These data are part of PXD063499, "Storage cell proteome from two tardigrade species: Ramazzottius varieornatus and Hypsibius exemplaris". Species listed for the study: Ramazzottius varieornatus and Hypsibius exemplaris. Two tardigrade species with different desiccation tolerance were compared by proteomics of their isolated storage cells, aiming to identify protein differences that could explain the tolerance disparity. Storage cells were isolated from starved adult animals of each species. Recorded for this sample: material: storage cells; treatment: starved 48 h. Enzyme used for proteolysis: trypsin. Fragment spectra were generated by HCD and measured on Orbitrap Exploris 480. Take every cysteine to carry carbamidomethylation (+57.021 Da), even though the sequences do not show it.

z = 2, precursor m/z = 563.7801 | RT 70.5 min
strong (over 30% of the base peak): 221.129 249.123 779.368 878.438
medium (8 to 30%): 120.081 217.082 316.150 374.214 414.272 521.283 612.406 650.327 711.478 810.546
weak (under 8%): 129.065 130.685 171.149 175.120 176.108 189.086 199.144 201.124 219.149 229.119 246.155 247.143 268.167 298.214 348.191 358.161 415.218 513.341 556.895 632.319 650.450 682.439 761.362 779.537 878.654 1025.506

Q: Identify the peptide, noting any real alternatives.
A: TFVEEFGAAR - 99%

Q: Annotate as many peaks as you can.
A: 221.129 [a2], 878.438 [y8], 779.368 [y7], 249.123 [b2], 650.327 [y6], 521.283 [y5], 120.081 [immonium F], 374.214 [y4], 219.149 [internal FV-28], 761.362 [y7-18], 229.119 [internal VE], 175.120 [y1], 247.143 [internal FV], 201.124 [internal VE-28], 1025.506 [y9], 632.319 [y6-18], 129.065 [internal GA], 348.191 [b3], 246.155 [y2], 358.161 [internal VEE]
Apparently also in the isolation window: TDVVVVVPAVK [z=2] - 217.082 [b2], 316.150 [b3], 414.272 [y4], 415.218 [b4], 513.341 [y5], 612.406 [y6], 711.478 [y7], 810.546 [y8]